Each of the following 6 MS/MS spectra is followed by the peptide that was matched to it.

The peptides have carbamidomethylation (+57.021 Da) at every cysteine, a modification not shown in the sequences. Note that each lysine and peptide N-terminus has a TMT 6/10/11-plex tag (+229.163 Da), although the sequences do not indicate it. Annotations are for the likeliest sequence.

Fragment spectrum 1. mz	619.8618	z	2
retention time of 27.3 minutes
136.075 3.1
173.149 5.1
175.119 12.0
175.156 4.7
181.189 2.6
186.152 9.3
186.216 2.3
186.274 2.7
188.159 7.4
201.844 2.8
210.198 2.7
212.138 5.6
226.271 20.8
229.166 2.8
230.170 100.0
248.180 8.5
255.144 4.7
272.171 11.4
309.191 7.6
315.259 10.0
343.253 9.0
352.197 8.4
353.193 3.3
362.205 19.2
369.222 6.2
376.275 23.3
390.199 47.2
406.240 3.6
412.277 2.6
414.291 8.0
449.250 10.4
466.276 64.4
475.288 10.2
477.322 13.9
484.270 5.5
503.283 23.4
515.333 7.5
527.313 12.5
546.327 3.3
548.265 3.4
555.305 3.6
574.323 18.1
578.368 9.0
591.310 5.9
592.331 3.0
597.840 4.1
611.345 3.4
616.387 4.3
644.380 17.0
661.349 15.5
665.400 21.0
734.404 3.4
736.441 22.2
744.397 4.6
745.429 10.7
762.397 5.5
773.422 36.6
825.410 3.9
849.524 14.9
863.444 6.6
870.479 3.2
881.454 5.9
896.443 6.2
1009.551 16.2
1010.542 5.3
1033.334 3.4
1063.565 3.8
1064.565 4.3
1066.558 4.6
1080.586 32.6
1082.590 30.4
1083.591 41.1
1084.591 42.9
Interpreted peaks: 230.170 is tag ion | 362.205 is a1+ | 376.275 is y1+ | 390.199 is b1+ | 475.288 is a2+ | 477.322 is y2+ | 503.283 is b2+ | 546.327 is a3+ | 574.323 is b3+ | 578.368 is y3+ | 611.345 is p-NH3++ | 661.349 is b4+ | 665.400 is y4+ | 734.404 is a5+ | 736.441 is y5+ | 744.397 is b5-H2O+ | 762.397 is b5+ | 849.524 is y6+ | 863.444 is b6+
Shortlist:
1) CLASTTK (prob. 0.99)
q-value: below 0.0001
Source protein: Small subunit processome component 20 homolog (UTP20, O75691)
Measured neutral mass: 1237.709 Da

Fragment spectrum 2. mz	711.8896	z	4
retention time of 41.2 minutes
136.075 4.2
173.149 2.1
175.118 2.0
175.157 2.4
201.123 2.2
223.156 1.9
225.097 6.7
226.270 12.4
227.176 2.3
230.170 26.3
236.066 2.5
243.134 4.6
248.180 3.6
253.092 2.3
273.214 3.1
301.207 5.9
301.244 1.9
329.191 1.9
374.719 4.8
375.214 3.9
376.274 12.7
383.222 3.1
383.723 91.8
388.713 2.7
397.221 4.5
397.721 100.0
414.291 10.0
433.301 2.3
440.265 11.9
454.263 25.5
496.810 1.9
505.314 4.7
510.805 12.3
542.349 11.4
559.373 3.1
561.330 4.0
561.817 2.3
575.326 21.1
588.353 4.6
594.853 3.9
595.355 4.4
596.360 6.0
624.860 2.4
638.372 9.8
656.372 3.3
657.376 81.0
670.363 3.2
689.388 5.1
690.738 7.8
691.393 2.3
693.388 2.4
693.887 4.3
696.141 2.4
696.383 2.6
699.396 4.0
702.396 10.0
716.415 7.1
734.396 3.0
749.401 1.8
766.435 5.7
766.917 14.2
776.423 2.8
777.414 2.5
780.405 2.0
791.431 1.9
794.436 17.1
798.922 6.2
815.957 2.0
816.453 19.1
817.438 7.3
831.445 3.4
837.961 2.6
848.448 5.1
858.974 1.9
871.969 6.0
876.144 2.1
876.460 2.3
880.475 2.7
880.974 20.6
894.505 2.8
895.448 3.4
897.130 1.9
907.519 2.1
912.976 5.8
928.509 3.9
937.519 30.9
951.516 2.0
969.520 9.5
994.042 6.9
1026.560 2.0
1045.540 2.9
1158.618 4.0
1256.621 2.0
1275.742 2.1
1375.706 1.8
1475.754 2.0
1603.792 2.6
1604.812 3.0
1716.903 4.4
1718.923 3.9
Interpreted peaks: 225.097 is int. DH-CO | 227.176 is int. LL | 230.170 is tag ion | 243.134 is int. LE | 253.092 is int. DH | 273.214 is a1+ | 301.207 is b1+ | 376.274 is y1+ | 388.713 is b5-H2O++ | 397.721 is b5++ | 414.291 is b2+ | 454.263 is b6++ | 505.314 is y2+ | 510.805 is b7++ | 542.349 is b3+ | 575.326 is b8++ | 588.353 is y3-CH4SO+ | 624.860 is b9++ | 638.372 is y7-CH4SO++ | 657.376 is b4+ | 670.363 is y7++ | 689.388 is b10++ | 702.396 is y8-CH4SO++ | 716.415 is y4-CH4SO+ | 734.396 is y8++ | 766.435 is a5+ | 766.917 is y9-CH4SO++ | 776.423 is b5-H2O+ | 777.414 is b5-NH3+ | 780.405 is y4+ | 794.436 is b5+ | 798.922 is y9++ | 816.453 is y10-CH4SO++ | 831.445 is y5-CH4SO+ | 848.448 is y10++ | 880.974 is y11-CH4SO++ | 907.519 is b6+ | 912.976 is y11++ | 937.519 is y12-CH4SO++ | 969.520 is y12++
Shortlist:
1) AIQDHLLEVEQSKDQM[Oxidation]EK (prob. 0.99)
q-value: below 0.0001
Source protein: Nucleoprotein TPR (TPR, P12270)
Measured neutral mass: 2843.529 Da

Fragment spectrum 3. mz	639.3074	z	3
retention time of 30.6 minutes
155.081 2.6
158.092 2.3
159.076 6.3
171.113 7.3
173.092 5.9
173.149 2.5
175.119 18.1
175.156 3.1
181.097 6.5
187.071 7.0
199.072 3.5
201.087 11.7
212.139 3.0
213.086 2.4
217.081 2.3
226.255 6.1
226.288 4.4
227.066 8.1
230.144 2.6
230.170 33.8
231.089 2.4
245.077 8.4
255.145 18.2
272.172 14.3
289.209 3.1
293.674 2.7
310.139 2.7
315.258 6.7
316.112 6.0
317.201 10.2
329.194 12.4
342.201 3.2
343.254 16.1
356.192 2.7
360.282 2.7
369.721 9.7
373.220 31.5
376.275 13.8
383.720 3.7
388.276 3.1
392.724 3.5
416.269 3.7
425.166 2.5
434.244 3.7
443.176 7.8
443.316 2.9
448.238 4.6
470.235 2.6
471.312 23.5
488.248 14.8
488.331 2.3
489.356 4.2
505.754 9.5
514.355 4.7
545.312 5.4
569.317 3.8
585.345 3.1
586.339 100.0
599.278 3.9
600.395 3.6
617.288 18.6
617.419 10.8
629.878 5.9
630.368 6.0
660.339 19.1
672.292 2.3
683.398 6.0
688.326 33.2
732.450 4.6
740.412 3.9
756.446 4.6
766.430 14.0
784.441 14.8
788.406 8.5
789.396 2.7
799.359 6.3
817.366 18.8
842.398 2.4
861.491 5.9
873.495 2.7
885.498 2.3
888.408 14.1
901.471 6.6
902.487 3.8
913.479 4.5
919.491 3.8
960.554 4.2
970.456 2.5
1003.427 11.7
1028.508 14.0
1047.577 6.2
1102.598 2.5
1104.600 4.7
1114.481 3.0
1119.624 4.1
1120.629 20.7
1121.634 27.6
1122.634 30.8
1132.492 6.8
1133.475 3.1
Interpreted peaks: 158.092 is y1-NH3+ | 159.076 is int. DA-CO | 173.092 is int. AE-CO | 175.119 is y1+ | 187.071 is int. DA | 199.072 is int. DT-H2O | 201.087 is int. AE | 213.086 is int. DP | 217.081 is int. DT | 227.066 is int. ED-H2O | 230.170 is tag ion | 245.077 is int. ED | 255.145 is y2-NH3+ | 272.172 is y2+ | 315.258 is a1+ | 316.112 is int. EDA | 343.254 is b1+ | 356.192 is y3-NH3+ | 373.220 is y3+ | 443.176 is int. DPTE | 443.316 is a2+ | 470.235 is y4-H2O+ | 471.312 is b2+ | 488.248 is y4+ | 569.317 is b3-NH3+ | 586.339 is b3+ | 599.278 is y5-H2O+ | 617.288 is y5+ | 683.398 is b4+ | 688.326 is y6+ | 756.446 is a5+ | 766.430 is b5-H2O+ | 784.441 is b5+ | 799.359 is y7-H2O+ | 817.366 is y7+ | 888.408 is y8+ | 913.479 is b6+ | 1003.427 is y9+ | 1028.508 is b7+
Shortlist:
1) IQDPTEDAEAEDTPR (prob. 0.99)
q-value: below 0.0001
Source protein: Histone-lysine N-methyltransferase NSD2 (NSD2, O96028)
Measured neutral mass: 1914.900 Da

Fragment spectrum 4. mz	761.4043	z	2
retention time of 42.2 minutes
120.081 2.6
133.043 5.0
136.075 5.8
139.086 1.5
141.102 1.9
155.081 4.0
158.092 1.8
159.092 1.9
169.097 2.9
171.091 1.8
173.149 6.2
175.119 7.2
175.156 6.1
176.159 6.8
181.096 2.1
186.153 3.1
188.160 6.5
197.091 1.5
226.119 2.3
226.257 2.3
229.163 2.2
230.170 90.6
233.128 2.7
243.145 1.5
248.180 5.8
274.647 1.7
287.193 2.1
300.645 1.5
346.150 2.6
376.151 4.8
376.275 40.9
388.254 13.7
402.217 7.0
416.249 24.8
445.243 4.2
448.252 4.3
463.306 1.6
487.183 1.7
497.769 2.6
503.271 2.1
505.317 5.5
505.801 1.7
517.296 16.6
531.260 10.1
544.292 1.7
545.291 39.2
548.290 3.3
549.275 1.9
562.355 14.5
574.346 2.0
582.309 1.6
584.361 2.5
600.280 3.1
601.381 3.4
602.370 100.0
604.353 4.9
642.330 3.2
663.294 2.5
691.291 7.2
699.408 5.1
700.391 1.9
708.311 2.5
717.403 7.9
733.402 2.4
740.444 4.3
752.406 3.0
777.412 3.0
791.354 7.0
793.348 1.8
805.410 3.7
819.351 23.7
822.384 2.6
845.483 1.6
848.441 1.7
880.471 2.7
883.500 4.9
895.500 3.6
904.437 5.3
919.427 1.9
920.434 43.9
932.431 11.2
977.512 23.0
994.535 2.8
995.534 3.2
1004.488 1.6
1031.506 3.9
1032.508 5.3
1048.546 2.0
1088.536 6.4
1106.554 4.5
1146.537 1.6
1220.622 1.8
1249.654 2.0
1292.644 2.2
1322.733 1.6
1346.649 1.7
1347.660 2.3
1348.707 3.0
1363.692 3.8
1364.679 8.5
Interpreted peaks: 136.075 is imm Y | 159.092 is imm W | 230.170 is tag ion | 376.151 is int. PYD | 376.275 is y1+ | 388.254 is a1+ | 416.249 is b1+ | 505.317 is y2+ | 517.296 is a2+ | 545.291 is b2+ | 584.361 is y3-H2O+ | 602.370 is y3+ | 717.403 is y4+ | 777.412 is a4+ | 805.410 is b4+ | 920.434 is b5+ | 977.512 is y6+ | 1088.536 is y7-H2O+ | 1106.554 is y7+ | 1146.537 is b7+
Shortlist:
1) WEPYDPEK (prob. 0.99)
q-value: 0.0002
Source protein: Protein FAM50A (FAM50A, Q14320)
Measured neutral mass: 1520.794 Da

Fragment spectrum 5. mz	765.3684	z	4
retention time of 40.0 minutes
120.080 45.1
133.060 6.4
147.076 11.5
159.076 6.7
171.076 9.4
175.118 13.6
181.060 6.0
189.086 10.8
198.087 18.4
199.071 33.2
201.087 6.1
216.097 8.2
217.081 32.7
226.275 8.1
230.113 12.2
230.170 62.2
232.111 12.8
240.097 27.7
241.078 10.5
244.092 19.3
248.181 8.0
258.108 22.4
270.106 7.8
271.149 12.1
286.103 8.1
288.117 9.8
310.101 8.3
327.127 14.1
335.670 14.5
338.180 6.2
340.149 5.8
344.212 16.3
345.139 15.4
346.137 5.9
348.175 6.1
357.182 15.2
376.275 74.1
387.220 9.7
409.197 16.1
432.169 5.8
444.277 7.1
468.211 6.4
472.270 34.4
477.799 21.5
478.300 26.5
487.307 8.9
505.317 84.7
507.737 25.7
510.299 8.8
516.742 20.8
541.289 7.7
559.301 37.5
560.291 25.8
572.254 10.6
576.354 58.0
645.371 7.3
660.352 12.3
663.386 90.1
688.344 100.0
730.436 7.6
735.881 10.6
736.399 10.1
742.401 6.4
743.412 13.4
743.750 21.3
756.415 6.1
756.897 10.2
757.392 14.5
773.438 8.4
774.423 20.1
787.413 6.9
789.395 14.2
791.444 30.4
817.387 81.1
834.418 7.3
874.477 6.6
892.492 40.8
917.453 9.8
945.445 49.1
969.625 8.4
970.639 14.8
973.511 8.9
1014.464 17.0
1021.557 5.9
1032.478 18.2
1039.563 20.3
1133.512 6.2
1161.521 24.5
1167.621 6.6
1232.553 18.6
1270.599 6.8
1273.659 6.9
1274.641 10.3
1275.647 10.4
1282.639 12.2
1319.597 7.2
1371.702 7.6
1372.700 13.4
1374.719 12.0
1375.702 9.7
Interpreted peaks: 120.080 is imm F | 159.076 is int. AS | 189.086 is int. SE-CO | 198.087 is int. QS-H2O | 199.071 is int. SE-H2O | 201.087 is int. EA | 216.097 is int. QS | 217.081 is int. SE | 230.113 is int. TQ | 230.170 is tag ion | 240.097 is int. EQ-H2O | 244.092 is int. DQ | 258.108 is int. EQ | 270.106 is int. SEA-H2O | 288.117 is int. SEA | 327.127 is int. QSE-H2O | 344.212 is b1+ | 345.139 is int. QSE | 376.275 is y1+ | 387.220 is y5-H2O++ | 432.169 is int. SSEQ | 444.277 is a2+ | 472.270 is b2+ | 487.307 is y2-H2O+ | 505.317 is y2+ | 541.289 is b3-H2O+ | 559.301 is b3+ | 576.354 is y3+ | 645.371 is y4-H2O+ | 660.352 is a4+ | 663.386 is y4+ | 688.344 is b4+ | 773.438 is y5-H2O+ | 774.423 is y5-NH3+ | 789.395 is a5+ | 791.444 is y5+ | 817.387 is b5+ | 874.477 is y6-H2O+ | 892.492 is y6+ | 917.453 is a6+ | 945.445 is b6+ | 1014.464 is b7-H2O+ | 1021.557 is y7-H2O+ | 1032.478 is b7+ | 1039.563 is y7+ | 1161.521 is b8+ | 1167.621 is y8+ | 1232.553 is b9+ | 1282.639 is y9+ | 1319.597 is b10+
Shortlist:
1) NQSEEQSEASSEQLDQFTQSAEK (prob. 0.99)
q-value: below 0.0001
Source protein: Soluble lamin-associated protein of 75 kDa (FAM169A, Q9Y6X4)
Measured neutral mass: 3057.444 Da

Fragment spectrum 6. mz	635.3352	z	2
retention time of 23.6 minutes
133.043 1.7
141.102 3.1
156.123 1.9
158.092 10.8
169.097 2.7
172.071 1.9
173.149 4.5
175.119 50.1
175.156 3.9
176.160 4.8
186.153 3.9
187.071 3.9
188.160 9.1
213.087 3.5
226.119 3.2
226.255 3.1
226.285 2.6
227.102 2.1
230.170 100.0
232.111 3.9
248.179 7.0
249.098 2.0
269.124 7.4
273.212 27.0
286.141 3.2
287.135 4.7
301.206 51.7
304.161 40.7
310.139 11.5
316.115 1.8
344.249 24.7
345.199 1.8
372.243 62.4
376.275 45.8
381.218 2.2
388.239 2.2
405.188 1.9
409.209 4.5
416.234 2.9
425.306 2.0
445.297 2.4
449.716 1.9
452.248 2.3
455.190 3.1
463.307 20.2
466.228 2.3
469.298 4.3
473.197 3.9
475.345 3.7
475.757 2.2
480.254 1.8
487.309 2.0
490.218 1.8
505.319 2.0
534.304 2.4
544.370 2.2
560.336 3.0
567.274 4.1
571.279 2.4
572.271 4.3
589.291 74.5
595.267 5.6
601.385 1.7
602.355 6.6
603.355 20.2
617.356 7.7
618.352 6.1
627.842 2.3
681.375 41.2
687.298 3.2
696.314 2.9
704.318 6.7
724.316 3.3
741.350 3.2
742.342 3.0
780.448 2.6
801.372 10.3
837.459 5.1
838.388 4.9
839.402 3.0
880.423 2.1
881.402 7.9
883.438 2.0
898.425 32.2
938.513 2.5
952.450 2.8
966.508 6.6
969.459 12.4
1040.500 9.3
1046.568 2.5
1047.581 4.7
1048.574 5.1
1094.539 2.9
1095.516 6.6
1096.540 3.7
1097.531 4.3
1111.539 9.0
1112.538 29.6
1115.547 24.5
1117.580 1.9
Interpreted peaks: 141.102 is int. AP-CO | 158.092 is y1-NH3+ | 169.097 is int. AP | 175.119 is y1+ | 187.071 is int. GE | 213.087 is int. PD | 230.170 is tag ion | 273.212 is a1+ | 286.141 is y5-H2O++ | 287.135 is y2-NH3+ | 301.206 is b1+ | 304.161 is y2+ | 310.139 is int. PPD | 316.115 is int. GEE | 344.249 is a2+ | 372.243 is b2+ | 409.209 is int. PPDV | 449.716 is y8++ | 466.228 is int. PPDVG | 469.298 is b3+ | 473.197 is y4-NH3+ | 571.279 is y5-H2O+ | 572.271 is y5-NH3+ | 589.291 is y5+ | 595.267 is int. PPDVGE | 681.375 is b5+ | 687.298 is y6-NH3+ | 704.318 is y6+ | 780.448 is b6+ | 801.372 is y7+ | 837.459 is b7+ | 881.402 is y8-NH3+ | 898.425 is y8+ | 938.513 is a8+ | 966.508 is b8+ | 969.459 is y9+
Shortlist:
1) AAPPDVGEER (prob. 0.99)
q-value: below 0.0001
Source protein: 7SK snRNA methylphosphate capping enzyme (MEPCE, Q7L2J0)
Measured neutral mass: 1268.656 Da

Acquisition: Organism of origin: Homo sapiens. Recorded for this sample: strain: SaOS-2; material: osteosarcoma cells; tmt mix: MST4 overexpression and empty vector control, three replicates each. Proteins were subjected to digestion with trypsin. For these measurements the instrument was Orbitrap Fusion and fragmentation was done by HCD.